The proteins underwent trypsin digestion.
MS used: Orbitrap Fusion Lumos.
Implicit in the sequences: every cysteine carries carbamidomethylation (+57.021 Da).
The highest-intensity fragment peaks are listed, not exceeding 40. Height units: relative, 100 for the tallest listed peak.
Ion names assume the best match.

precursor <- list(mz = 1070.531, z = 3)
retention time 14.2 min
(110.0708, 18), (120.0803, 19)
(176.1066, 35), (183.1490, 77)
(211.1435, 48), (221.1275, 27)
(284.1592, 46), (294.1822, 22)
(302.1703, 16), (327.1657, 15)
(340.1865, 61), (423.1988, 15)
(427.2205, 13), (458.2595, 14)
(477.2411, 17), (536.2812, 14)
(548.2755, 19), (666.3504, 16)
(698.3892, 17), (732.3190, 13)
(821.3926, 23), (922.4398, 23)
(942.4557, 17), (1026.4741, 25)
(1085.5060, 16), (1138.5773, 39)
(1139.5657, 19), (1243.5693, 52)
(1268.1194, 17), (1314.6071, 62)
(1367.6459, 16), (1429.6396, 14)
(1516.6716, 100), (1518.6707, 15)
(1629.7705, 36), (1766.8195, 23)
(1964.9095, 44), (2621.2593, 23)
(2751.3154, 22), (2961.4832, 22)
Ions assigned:
477.2411 y4
548.2755 y5 +A
821.3926 y7 +CL
922.4398 y8 +T
1085.5060 y9 +Y
1243.5693 y11 +GT
1314.6071 y12 +A
1429.6396 y13 +D
1516.6716 y14 +S
1629.7705 y15 +I
1766.8195 y16 +H
1964.9095 y18 +PT
1026.4741 y19++ +S
1139.5657 y21++ +LI
1268.1194 y24++ +GSL
2751.3154 y26 +ES
2961.4832 y28 +PL
1367.6459 y26-NH3++
221.1275 a2
183.1490 int. PL-CO
211.1435 int. PL
340.1865 int. PLE
423.1988 int. SPTH
427.2205 int. PLES
536.2812 int. PTHIS
110.0708 imm. H
120.0803 imm. F
Candidate peptides:
1) FTPLESGSLLISPTHISDAGTYTCLATNSR | 99%
Mods: only the fixed ones | Elemental formula: C139H221N37O48S | Theoretical neutral mass: 3208.5710 Da | Backbone bonds with an ion: 17 of 29 | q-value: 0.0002